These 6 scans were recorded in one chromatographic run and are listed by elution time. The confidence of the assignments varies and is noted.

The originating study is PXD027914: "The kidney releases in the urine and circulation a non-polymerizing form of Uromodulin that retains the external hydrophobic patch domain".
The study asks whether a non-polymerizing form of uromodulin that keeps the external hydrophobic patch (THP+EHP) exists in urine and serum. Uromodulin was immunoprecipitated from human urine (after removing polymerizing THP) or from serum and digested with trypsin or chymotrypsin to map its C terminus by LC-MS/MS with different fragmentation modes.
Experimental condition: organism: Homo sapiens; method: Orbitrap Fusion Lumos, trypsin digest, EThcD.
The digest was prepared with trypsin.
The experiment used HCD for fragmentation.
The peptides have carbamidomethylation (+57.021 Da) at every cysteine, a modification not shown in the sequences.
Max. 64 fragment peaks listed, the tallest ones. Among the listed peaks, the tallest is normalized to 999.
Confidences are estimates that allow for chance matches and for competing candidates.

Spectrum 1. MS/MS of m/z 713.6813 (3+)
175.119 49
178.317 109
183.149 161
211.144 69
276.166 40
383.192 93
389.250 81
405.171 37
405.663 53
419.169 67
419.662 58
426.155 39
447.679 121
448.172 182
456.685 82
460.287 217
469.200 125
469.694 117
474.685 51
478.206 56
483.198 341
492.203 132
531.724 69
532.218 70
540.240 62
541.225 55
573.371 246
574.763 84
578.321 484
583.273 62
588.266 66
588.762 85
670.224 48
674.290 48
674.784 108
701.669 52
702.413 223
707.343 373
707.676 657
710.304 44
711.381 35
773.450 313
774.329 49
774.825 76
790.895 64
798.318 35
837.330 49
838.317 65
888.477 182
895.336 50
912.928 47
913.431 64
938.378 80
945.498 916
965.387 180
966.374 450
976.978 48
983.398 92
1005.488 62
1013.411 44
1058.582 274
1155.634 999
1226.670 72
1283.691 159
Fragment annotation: {"175.119": "y1", "276.166": "y2", "389.250": "y3", "460.287": "y4", "573.371": "y5", "702.413": "y6", "773.450": "y7", "888.477": "y8", "945.498": "y9", "1058.582": "y10", "1155.634": "y11", "578.321": "y11 2+", "1226.670": "y12", "1283.691": "y13", "790.895": "y15 2+", "912.928": "y17 2+", "976.978": "y18 2+", "1005.488": "y19 2+", "456.685": "b8 2+", "983.398": "b9", "492.203": "b9 2+", "540.240": "b5-H2O", "541.225": "b5-NH3", "837.330": "b7-H2O", "838.317": "b7-NH3", "419.169": "b7-H2O 2+", "419.662": "b7-NH3 2+", "895.336": "b8-NH3", "447.679": "b8-H2O 2+", "448.172": "b8-NH3 2+", "965.387": "b9-H2O", "966.374": "b9-NH3", "483.198": "b9-H2O 2+", "531.724": "b10-H2O 2+", "532.218": "b10-NH3 2+", "588.266": "b11-H2O 2+", "588.762": "b11-NH3 2+", "674.290": "b13-H2O 2+", "674.784": "b13-NH3 2+", "710.304": "b14-NH3 2+", "774.329": "b15-H2O 2+", "774.825": "b15-NH3 2+", "707.343": "precursor-H2O 3+", "707.676": "precursor-NH3 3+", "183.149": "int PL-CO", "211.144": "int PL", "383.192": "int PLGD", "426.155": "int CHGA", "583.273": "int PLGDAE", "913.431": "y17 2+ 13C"}
Suggested sequence: QGKEDCHGAPLGDAEIALTR isolated at M+1
Posterior probability: 0.99
Calculated monoisotopic mass: 2137.0222 Da; Matched intensity: 90%; Precursor neutral mass: 2138.022 Da (M+1 peak)

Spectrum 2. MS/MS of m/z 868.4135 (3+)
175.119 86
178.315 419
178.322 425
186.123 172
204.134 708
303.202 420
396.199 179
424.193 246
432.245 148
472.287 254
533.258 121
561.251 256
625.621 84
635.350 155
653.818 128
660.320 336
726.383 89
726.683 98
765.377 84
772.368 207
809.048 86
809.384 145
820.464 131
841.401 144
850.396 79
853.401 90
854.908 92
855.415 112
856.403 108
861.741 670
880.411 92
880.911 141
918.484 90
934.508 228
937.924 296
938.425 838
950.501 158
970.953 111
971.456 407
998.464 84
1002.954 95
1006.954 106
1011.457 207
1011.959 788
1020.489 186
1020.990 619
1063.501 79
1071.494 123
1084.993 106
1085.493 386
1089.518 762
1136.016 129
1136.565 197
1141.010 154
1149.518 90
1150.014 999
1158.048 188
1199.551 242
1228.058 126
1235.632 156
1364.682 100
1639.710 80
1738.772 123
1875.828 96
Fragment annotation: {"204.134": "y2", "303.202": "y3", "432.245": "y4", "726.383": "y6", "841.401": "y7", "854.908": "y15 2+", "970.953": "y17 2+", "1020.489": "y18 2+", "424.193": "b4", "561.251": "b5", "660.320": "b6", "880.411": "b16 2+", "937.924": "b17 2+", "1011.457": "b18 2+", "1084.993": "b19 2+", "1149.518": "b20 2+", "186.123": "y2-H2O", "938.425": "y8-H2O", "971.456": "b9-H2O", "1002.954": "b18-NH3 2+", "1141.010": "b20-NH3 2+", "396.199": "a4", "533.258": "a5", "861.741": "precursor-NH3 3+", "855.415": "y15 2+ 13C", "880.911": "b16 2+ 13C", "1011.959": "b18 2+ 13C", "1020.990": "y18 2+ 13C", "1085.493": "b19 2+ 13C", "1150.014": "b20 2+ 13C"}
Suggested sequence: GTQHHVTMPARDALEDDFFEVGK isolated at M+3
Posterior probability: 0.50
Alternative assignments: GTQHHVTMPARDALDEDFFEVGK isolated at M+3 (prob. 0.45)
Precursor neutral mass: 2602.219 Da (M+3 peak)

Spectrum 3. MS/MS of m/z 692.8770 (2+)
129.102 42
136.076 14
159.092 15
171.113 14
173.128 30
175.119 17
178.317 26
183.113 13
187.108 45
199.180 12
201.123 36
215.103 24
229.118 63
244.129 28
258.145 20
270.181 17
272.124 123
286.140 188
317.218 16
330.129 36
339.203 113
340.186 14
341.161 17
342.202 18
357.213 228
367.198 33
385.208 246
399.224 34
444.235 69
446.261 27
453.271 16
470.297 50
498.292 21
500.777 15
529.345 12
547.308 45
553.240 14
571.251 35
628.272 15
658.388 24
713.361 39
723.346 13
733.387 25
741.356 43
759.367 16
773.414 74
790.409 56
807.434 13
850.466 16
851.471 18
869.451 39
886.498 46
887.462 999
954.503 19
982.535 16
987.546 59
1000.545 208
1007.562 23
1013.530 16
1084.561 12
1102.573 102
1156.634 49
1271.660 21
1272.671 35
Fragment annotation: {"850.466": "y7", "1013.530": "y8", "201.123": "b2", "258.145": "b3", "129.102": "y1-H2O", "183.113": "b2-H2O", "173.128": "a2", "136.076": "immonium Y", "851.471": "y7 13C"}
Suggested sequence: SLGLYYINLAEK isolated at M+1
Posterior probability: 0.40
Alternative assignments: LGVDVDNEGVLVR (prob. 0.10)
Precursor neutral mass: 1383.739 Da (M+1 peak)

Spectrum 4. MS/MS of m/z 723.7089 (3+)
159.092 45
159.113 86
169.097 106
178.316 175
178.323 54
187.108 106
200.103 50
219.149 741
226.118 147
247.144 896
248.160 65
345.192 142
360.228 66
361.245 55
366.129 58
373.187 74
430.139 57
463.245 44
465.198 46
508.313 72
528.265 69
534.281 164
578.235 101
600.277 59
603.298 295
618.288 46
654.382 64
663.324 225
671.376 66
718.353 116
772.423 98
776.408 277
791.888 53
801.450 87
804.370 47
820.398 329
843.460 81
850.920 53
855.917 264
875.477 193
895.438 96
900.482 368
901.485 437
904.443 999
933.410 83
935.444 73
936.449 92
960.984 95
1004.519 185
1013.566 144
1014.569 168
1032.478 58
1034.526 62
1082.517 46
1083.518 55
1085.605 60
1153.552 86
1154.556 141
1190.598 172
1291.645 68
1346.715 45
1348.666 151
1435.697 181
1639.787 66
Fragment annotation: {"463.245": "y3", "534.281": "y4", "663.324": "y5", "776.408": "y6", "875.477": "y7", "1004.519": "y8", "1190.598": "y9", "1291.645": "y10", "1348.666": "y11", "1435.697": "y12", "718.353": "y12 2+", "791.888": "y13 2+", "1639.787": "y14", "820.398": "y14 2+", "855.917": "y15 2+", "904.443": "y16 2+", "603.298": "y16 3+", "960.984": "y17 2+", "247.144": "b2", "360.228": "b3", "895.438": "y16-H2O 2+", "219.149": "a2", "169.097": "int PA", "226.118": "int PAG", "373.187": "int PAGF", "159.092": "immonium W"}
Suggested sequence: FVIPAGFSGTWEVLEACRK isolated at M+2
Posterior probability: 0.99
Calculated monoisotopic mass: 2166.0932 Da; Matched intensity: 62%; Precursor neutral mass: 2168.105 Da (M+2 peak)

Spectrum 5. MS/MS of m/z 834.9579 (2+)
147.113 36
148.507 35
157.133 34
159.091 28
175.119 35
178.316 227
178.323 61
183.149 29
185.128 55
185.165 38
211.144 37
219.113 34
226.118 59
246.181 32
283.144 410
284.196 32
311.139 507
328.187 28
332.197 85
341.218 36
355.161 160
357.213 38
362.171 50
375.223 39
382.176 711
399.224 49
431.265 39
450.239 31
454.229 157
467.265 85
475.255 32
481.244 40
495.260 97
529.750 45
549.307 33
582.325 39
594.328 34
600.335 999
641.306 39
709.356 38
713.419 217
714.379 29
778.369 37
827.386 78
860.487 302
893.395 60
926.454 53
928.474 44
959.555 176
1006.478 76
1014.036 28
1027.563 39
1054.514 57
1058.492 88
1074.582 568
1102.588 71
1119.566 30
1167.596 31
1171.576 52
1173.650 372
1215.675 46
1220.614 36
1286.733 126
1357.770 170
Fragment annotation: {"147.113": "y1", "246.181": "y2", "375.223": "y3", "600.335": "y5", "713.419": "y6", "860.487": "y7", "959.555": "y8", "1074.582": "y9", "1173.650": "y10", "1286.733": "y11", "1357.770": "y12", "311.139": "b2", "382.176": "b3", "495.260": "b4", "594.328": "b5", "709.356": "b6", "357.213": "y3-H2O", "582.325": "y5-H2O", "283.144": "a2", "467.265": "a4", "157.133": "int AL-CO", "183.149": "int LP-CO", "185.128": "int AL", "211.144": "int LP", "219.113": "int FA", "226.118": "int PQ", "284.196": "int ALV", "328.187": "int LVD", "332.197": "int FAL", "355.161": "int PQE", "362.171": "int DVF", "399.224": "int ALVD", "431.265": "int FALV", "454.229": "int PQEV", "475.255": "int DVFL"}
Suggested sequence: YFALVDVFLPQEVK isolated at M+1
Posterior probability: 0.99
Calculated monoisotopic mass: 1666.8970 Da; Matched intensity: 80%; Precursor neutral mass: 1667.901 Da (M+1 peak)

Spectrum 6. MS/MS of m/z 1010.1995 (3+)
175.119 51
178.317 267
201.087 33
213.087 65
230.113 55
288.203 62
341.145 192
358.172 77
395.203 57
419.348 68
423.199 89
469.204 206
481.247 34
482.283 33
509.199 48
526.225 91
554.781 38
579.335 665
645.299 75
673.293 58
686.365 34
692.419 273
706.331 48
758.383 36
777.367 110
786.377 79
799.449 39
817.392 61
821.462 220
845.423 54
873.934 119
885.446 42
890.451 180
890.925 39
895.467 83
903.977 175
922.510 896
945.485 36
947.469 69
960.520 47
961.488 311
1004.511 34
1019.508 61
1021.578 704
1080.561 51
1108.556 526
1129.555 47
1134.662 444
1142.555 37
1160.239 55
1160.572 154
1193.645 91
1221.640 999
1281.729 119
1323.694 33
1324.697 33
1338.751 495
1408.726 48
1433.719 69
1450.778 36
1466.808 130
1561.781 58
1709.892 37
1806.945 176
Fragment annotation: {"175.119": "y1", "288.203": "y2", "482.283": "y4", "579.335": "y5", "692.419": "y6", "821.462": "y7", "922.510": "y8", "1021.578": "y9", "1134.662": "y10", "1281.729": "y11", "1338.751": "y12", "1466.808": "y13", "1709.892": "y15", "1806.945": "y16", "903.977": "y16 2+", "960.520": "y17 2+", "423.199": "b4", "706.331": "b6", "777.367": "b7", "890.451": "b8", "961.488": "b9", "481.247": "b9 2+", "1108.556": "b10", "554.781": "b10 2+", "1221.640": "b11", "1433.719": "b13", "1561.781": "b14", "845.423": "b15 2+", "873.934": "b16 2+", "947.469": "b17 2+", "895.467": "y16-NH3 2+", "395.203": "a4", "1080.561": "a10", "1193.645": "a11", "213.087": "int PD", "341.145": "int PDQ", "469.204": "int PDQQ", "526.225": "int PDQQG", "673.293": "int PDQQGF", "686.365": "int PWALAF"}
Suggested sequence: GLDHPWALAFLPDQQGFLVTELPGHLR isolated at M+1
Posterior probability: 0.99
Calculated monoisotopic mass: 3026.5767 Da; Matched intensity: 85%; Precursor neutral mass: 3027.577 Da (M+1 peak)